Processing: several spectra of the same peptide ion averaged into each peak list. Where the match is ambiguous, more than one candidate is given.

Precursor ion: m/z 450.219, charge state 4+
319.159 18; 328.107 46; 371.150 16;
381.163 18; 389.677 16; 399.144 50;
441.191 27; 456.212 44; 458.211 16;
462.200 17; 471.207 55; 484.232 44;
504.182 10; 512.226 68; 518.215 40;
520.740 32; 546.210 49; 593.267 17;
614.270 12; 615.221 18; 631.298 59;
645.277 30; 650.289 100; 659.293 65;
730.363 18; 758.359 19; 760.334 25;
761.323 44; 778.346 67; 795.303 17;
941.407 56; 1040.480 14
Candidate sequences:
  LPDDAFVVYQGHHGDK | confident
PTMs: none; Intensity explained: 89%; Bond coverage: 10 of 15; Order taken from the database: L1-D4, G14-K16
Peak annotations: 319.159 [y3], 328.107 [int PDD], 381.163 [y7-NH3²⁺], 389.677 [y7²⁺], 399.144 [int PDDA], 441.191 [b4], 456.212 [y4], 462.200 [y8-H2O²⁺], 471.207 [y8²⁺], 484.232 [a5], 512.226 [b5], 520.740 [y9²⁺], 546.210 [int PDDAF], 593.267 [y5], 631.298 [a6], 645.277 [int PDDAFV], 650.289 [y6], 659.293 [b6], 730.363 [a7], 758.359 [b7], 760.334 [y7-H2O], 761.323 [y7-NH3], 778.346 [y7], 941.407 [y8], 1040.480 [y9]

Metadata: The sample derives from Zea mays. Ion dissociation was performed by CID.